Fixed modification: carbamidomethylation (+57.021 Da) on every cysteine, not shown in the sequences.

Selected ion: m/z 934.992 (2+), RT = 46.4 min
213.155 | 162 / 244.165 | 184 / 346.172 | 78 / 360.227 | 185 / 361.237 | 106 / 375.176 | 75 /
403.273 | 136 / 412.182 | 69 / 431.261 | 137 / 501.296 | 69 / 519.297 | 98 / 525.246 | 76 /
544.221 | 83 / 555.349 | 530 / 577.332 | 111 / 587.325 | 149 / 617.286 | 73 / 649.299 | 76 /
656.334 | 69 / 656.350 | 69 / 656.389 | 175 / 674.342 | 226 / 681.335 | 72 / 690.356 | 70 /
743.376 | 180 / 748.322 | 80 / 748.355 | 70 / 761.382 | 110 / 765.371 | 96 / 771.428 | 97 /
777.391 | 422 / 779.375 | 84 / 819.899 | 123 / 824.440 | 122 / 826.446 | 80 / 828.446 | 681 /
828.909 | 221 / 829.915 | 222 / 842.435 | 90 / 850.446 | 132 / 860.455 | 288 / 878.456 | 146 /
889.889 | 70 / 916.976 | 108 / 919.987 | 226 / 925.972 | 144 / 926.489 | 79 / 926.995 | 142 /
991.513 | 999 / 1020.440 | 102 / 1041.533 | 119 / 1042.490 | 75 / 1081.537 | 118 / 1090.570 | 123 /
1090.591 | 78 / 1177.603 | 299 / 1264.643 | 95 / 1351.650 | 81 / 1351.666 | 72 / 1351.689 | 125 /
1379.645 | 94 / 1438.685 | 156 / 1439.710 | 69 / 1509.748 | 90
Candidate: IVFASSSSVYGDTPTLPK
Certainty: high, 99%
PTMs: none; Formula: C85H133N19O28; Theoretical neutral mass: 1867.9567 Da; Share of listed intensity explained: 57%; Precursor neutral mass: 1867.969 Da; Residues the ladder does not order: I1-V2, P14-L16, P17-K18
Labelled peaks:
- 991.513: y9
- 828.446: y8
- 555.349: y5
- 1177.603: y11
- 860.455: b9-H2O
- 674.342: b7-H2O
- 828.909: y16^2+
- 360.227: b3
- 244.165: y2
- 656.389: y6
- 1438.685: y14
- 587.325: b6-H2O
- 878.456: b9
- 925.972: prec-H2O^2+
- 926.995: prec-NH3^2+ isotope
- 431.261: b4
- 1090.570: y10
- 819.899: y16-H2O^2+
- 1041.533: b10
- 761.382: b8-H2O
- 771.428: y7
- 1264.643: y12
- 1509.748: y15
- 926.489: prec-NH3^2+
- 1351.666: y13

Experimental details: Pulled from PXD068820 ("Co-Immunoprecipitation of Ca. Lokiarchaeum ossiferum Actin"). The biological material was derived from Candidatus Lokiarchaeum ossiferum. Recorded for this sample: material: formaldehyde-crosslinked cell lysate; treatment: IgG beads (control); extract: immunoprecipitation, on-bead digest. Proteolysis was carried out with trypsin. Measurements were performed with timsTOF HT as the instrument.